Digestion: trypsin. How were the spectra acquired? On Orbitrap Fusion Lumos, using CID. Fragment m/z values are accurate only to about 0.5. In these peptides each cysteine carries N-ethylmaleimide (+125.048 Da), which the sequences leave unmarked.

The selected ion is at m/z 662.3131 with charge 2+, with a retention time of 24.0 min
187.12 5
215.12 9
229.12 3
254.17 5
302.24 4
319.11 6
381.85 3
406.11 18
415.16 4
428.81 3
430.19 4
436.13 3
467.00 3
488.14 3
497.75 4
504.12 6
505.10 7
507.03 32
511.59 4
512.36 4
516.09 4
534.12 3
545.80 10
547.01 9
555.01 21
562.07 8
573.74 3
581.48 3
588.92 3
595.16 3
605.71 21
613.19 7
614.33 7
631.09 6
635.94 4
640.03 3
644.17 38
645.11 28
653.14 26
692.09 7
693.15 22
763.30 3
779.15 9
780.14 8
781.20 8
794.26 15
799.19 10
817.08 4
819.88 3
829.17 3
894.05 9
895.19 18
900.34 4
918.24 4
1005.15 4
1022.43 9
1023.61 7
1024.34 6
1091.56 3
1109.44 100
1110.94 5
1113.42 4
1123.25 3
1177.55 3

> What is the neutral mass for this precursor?
1322.612 Da, where the mass equals 2 times (m/z − 1.00728).

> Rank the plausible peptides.
- TISCTSVTSSGR, firm

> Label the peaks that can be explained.
| m/z | ion |
|---|---|
| 187.12 | a2 |
| 215.12 | b2 |
| 319.11 | y3 |
| 406.11 | y4 |
| 507.03 | y5 |
| 555.01 | y10++ |
| 613.19 | b5-H2O |
| 631.09 | b5 |
| 653.14 | precursor-H2O++ |
| 693.15 | y7 |
| 794.26 | y8 |
| 799.19 | b7-H2O |
| 900.34 | b8-H2O |
| 918.24 | b8 |
| 1022.43 | y9 |
| 1023.61 | y9 iso1 |
| 1109.44 | y10 |

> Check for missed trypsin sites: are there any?
No.